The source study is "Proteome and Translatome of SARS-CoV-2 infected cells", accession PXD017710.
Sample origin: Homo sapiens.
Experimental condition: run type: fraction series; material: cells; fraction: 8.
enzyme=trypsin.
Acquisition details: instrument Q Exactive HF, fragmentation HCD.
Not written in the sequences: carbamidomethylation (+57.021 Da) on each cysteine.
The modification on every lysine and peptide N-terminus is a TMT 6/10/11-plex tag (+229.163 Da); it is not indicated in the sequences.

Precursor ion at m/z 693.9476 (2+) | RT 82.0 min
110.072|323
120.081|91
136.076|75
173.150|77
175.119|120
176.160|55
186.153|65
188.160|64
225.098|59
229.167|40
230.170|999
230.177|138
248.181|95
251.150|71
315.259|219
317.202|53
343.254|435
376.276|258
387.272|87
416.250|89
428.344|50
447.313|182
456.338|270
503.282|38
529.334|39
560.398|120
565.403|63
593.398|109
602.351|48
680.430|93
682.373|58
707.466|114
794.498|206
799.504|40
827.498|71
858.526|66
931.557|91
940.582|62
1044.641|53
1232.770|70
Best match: LLHSFLAK
Assignment confidence: very high
Modified residues: only the fixed ones
Calculated mass: 1385.8801 Da
Mass error: +0.4 ppm
Bond coverage: 7 of 7
Observed mass: 1385.881 Da
Peak assignments: Imm-H = 110.072 | Imm-F = 120.081 | internal-HS = 225.098 | tag ion = 230.170 | internal-LH = 251.150 | a1 = 315.259 | b1 = 343.254 | y1 = 376.276 | a2 = 428.344 | y2 = 447.313 | b2 = 456.338 | y3 = 560.398 | a3 = 565.403 | b3 = 593.398 | b4 = 680.430 | y4 = 707.466 | y5 = 794.498 | a5 = 799.504 | b5 = 827.498 | y6 = 931.557 | b6 = 940.582 | y7 = 1044.641